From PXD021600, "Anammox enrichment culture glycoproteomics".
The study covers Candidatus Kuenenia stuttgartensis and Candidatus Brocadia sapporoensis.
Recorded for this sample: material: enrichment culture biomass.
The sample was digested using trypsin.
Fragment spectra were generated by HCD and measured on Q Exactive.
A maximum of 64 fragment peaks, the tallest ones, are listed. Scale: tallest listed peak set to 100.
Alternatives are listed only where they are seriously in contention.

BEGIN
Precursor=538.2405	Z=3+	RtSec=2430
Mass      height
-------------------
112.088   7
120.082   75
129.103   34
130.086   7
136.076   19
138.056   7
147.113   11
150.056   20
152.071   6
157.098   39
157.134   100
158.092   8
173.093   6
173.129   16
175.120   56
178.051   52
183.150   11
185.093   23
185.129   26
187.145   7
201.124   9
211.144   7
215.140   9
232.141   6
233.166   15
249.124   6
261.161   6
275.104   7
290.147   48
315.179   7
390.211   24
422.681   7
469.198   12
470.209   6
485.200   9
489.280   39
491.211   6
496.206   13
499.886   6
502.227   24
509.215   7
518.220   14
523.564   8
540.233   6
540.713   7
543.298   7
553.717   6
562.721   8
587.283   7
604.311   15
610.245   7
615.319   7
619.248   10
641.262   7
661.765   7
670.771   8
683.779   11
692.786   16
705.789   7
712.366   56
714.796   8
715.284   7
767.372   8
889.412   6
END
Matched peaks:
| m/z | ion |
|---|---|
| 112.088 | immonium R-NH3 |
| 120.082 | immonium F |
| 157.134 | a2 |
| 158.092 | y1-NH3 |
| 175.120 | y1 |
| 185.129 | b2 |
| 232.141 | y2 |
| 315.179 | y3-H2O |
| 390.211 | y4 |
| 489.280 | y5 |
| 496.206 | b9-H2O^2 |
| 553.717 | b10-H2O^2 |
| 562.721 | b10^2 |
| 587.283 | y6-NH3 |
| 604.311 | y6 |
| 641.262 | y12^2 |
| 705.789 | y13-H2O^2 |
| 714.796 | y13^2 |
Possible peptides:
1) ALFSDAQTHDVGTGR plus a calcium ion in place of two protons (+37.947 Da), site not determined 90%
Precursor neutral mass: 1611.700 Da